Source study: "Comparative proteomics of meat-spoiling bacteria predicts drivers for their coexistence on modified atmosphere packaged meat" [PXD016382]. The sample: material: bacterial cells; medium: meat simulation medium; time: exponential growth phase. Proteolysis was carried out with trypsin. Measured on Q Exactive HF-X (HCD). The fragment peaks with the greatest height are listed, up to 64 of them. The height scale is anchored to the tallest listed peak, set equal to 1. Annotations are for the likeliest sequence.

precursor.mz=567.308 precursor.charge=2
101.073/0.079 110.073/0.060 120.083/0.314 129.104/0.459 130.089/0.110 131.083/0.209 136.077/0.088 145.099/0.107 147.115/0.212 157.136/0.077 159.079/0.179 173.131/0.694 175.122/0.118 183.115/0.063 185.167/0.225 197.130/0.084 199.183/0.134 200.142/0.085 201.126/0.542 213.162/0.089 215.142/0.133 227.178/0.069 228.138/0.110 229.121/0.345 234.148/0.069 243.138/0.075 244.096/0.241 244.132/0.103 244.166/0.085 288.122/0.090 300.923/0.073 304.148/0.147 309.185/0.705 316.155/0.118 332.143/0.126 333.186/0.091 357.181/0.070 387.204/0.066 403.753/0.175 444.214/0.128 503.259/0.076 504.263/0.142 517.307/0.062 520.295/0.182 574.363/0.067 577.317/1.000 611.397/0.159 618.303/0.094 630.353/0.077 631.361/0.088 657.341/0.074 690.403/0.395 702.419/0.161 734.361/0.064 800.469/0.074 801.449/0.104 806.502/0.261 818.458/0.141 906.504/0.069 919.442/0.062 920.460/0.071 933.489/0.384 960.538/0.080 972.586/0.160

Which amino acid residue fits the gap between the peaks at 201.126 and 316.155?
The gap comes to 115.029. The residue that fits is aspartate (D), residue mass 115.027.

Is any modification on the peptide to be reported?
Negative.

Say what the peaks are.
y1+ 175.122
y4+ 520.295
y5+ 577.317
y6+ 690.403
y7+ 818.458
y8+ 933.489
b2+ 201.126
b3+ 316.155
b4+ 444.214
b2-H2O+ 183.115
a2+ 173.131
internal LDQ 357.181
imm. Q 101.073
imm. F 120.083

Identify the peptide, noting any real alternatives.
SLDQIGPFTR, 0.99

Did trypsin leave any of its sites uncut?
Missed sites: 0.